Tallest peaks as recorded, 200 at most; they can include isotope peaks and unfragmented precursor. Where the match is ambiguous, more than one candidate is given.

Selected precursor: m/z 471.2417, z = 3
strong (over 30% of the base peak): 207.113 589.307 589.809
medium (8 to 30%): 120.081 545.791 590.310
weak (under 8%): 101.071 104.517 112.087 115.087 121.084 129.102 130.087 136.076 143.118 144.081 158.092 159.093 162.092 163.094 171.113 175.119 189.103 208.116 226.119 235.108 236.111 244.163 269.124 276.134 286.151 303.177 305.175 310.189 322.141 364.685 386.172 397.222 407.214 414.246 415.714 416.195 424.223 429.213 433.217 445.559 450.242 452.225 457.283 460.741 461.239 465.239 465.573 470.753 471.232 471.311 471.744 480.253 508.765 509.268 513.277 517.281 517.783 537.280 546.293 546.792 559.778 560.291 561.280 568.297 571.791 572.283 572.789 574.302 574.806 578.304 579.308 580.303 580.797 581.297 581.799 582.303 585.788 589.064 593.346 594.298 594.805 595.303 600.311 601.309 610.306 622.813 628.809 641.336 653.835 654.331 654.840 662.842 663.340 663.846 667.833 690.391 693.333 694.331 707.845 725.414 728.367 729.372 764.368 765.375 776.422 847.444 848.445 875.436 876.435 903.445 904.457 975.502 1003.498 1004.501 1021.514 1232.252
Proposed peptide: SFSGLRADQFQR
Confidence: 99%
Other possibilities: none close
Mods: none
Molecular formula: C61H94N20O19
Precursor error: +2.0 ppm
Share of listed intensity explained: 85%
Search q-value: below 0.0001
Protein: Histidinol dehydrogenase (Amuc_1714, B2UMH6)
Residues: 377-388
Species: Akkermansia muciniphila
Neutral mass: 1410.703 Da
Matched peaks:
mz,ion
101.071,Imm-Q
112.087,Imm-R-NH3
120.081,Imm-F
121.084,Imm-F M+1
143.118,internal GL-CO
158.092,y1-NH3+
171.113,internal GL
175.119,y1+
207.113,a2+
208.116,a2+ M+1
235.108,b2+
236.111,b2+ M+1
276.134,internal QF
286.151,y2-NH3+
303.177,y2+
322.141,b3+
414.246,internal SGLR
433.217,y3-NH3+
450.242,y3+
452.225,y7-NH3++
460.741,y7++
461.239,y7++ M+1
465.239,prec-H2O+++
465.573,prec-H2O+++ M+1
471.232,internal RADQ
508.765,y8-NH3++
509.268,y8-NH3++ M+1
517.281,y8++
517.783,y8++ M+1
537.280,y9-NH3++
545.791,y9++
546.293,y9++ M+1
546.792,y9++ M+2
560.291,y4-H2O+
561.280,y4-NH3+
578.304,y4+
579.308,y4+ M+1
580.303,y10-H2O++
580.797,y10-NH3++
581.297,y10-NH3++ M+1
581.799,y10-NH3++ M+2
582.303,y10-NH3++ M+3
589.307,y10++
589.809,y10++ M+1
590.310,y10++ M+2
653.835,y11-H2O++
654.331,y11-H2O++ M+1
662.842,y11++
663.340,y11++ M+1
663.846,y11++ M+2
693.333,y5+
694.331,y5+ M+1
764.368,y6+
765.375,y6+ M+1
903.445,y7-NH3+

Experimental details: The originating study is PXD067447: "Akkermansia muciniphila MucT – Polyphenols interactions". This sample is of Akkermansia muciniphila ATCC BAA-835 origin. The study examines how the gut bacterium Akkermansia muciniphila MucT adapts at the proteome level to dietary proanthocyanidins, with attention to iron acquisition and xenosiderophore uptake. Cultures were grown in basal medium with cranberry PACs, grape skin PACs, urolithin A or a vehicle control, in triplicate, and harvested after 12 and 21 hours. Conditions of this sample: strain: MucT (ATCC BAA-835); material: cells; medium: basal medium; treatment: vehicle control; time: 21 h. Proteins were proteolysed with trypsin. Which instrument and fragmentation? Orbitrap Exploris 480 and HCD.